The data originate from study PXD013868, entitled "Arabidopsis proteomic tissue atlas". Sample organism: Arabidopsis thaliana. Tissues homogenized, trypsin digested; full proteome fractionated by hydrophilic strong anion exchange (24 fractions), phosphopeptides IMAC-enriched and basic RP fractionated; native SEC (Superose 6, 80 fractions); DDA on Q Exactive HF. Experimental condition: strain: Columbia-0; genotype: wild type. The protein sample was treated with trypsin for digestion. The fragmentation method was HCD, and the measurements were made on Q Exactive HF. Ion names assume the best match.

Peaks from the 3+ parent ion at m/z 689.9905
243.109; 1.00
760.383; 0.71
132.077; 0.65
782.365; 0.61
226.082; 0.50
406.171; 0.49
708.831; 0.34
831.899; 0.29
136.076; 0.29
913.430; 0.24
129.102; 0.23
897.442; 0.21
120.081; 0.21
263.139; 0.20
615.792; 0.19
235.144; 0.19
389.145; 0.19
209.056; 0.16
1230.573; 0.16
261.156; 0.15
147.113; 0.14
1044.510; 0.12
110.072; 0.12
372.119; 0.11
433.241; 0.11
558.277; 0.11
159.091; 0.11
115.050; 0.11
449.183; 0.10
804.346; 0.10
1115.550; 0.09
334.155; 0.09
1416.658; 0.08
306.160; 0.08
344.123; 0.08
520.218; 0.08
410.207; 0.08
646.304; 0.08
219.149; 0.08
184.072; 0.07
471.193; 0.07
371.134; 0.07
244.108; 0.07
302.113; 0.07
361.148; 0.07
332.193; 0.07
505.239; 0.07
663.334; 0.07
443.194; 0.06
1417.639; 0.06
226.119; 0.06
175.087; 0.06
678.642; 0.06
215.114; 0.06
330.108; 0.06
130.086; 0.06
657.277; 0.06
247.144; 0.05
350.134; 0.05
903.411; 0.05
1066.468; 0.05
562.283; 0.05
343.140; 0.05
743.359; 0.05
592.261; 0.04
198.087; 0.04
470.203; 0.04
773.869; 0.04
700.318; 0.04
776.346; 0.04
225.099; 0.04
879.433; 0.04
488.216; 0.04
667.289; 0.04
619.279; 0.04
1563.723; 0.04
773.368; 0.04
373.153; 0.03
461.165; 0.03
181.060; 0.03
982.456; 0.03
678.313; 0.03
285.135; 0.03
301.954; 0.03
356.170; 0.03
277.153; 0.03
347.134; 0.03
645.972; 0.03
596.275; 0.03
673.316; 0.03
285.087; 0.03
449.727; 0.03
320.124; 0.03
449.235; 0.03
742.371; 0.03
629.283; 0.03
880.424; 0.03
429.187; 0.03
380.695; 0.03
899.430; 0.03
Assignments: Imm-H (110.072), Imm-F (120.081), y1-18 (129.102), y1-17 (130.086), Imm-Y (136.076), y1 (147.113), Imm-W (159.091), a2 (215.114), internal-VF-28 (219.149), b2-18 (225.099), b2-17 (226.082), internal-YV-28 (235.144), b2 (243.109), internal-VF (247.144), y2 (261.156), internal-YV (263.139), internal-FH (285.135), internal-WD (302.113), internal-FW-28 (306.160), y3 (332.193), internal-FW (334.155), internal-AFH (356.170), internal-WDA (373.153), y7^2+ (380.695), b3-17 (389.145), b3 (406.171), internal-YVF (410.207), y4 (433.241), internal-FWD (449.183), b4-17 (488.216), b4 (505.239), internal-FWDA (520.218), y10^2+ (558.277), y5 (562.283), y11^2+ (615.792), y6-17 (646.304), y6 (663.334), y12-17^2+ (700.318), y12^2+ (708.831), y7-18 (742.371), y7-17 (743.359), y7 (760.383), y13^2+ (782.365), y14^2+ (831.899), y8-18 (879.433), y8 (897.442), y15^2+ (913.430), y9 (1044.510), y10 (1115.550), y11 (1230.573), y12 (1416.658), y13 (1563.723)
Best hit: NQYVFWDAFHPTETANK
Probability correct: 0.99
Alternatives: nothing close
Mods: none
Calculated monoisotopic mass: 2066.9486 Da
Precursor error: +0.5 ppm
Explained intensity: 74%
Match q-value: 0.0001
Precursor neutral mass: 2066.950 Da
Order taken from the database: N1-Q2